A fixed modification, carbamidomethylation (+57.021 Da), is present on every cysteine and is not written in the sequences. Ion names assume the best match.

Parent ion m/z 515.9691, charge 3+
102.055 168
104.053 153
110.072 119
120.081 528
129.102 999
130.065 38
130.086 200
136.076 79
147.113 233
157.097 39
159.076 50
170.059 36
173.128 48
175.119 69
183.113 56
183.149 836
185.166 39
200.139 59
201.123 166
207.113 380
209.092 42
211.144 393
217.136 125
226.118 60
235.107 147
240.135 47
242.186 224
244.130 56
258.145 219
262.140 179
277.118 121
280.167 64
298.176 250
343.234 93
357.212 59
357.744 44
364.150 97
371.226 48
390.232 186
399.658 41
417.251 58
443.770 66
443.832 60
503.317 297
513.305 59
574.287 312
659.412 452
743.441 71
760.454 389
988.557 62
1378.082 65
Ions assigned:
147.113	y1+
262.140	y2+
390.232	y3+
503.317	y4+
659.412	y6+
760.454	y7+
988.557	y9+
211.144	b2+
129.102	y1-H2O+
130.086	y1-NH3+
244.130	y2-H2O+
743.441	y7-NH3+
183.149	a2+
157.097	internal-GV
159.076	internal-TG
173.128	internal-IS-CO
183.113	internal-IS-H2O
201.123	internal-IS
207.113	internal-SF-CO
235.107	internal-SF
240.135	internal-VTG-H2O
242.186	internal-LK
258.145	internal-VTG
277.118	internal-FE
280.167	internal-PIS-H2O
298.176	internal-PIS
357.212	internal-LKD
364.150	internal-SFE
371.226	internal-TGVL
574.287	internal-PISFE
102.055	Imm-E
120.081	Imm-F
Candidate: IPISFEVTGVLKDK, very strong, 99%
Modified residues: none; Chemical formula: C72H120N16O21; Calculated monoisotopic mass: 1544.8814 Da; Precursor error: +2.6 ppm; Explained intensity: 85%; Cleavages seen: 8 of 13; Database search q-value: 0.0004; From protein: Efflux ABC transporter, permease protein (FUT82_12185, A0A0B7GX42); Residues the ladder does not order: I1-P2, I3-F5, E6-V7, G9-V10

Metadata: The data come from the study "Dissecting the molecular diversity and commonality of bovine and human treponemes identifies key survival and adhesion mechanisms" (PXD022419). Experimental condition: material: cell pellet. Proteolytic enzyme: trypsin. MS/MS acquired on Q Exactive.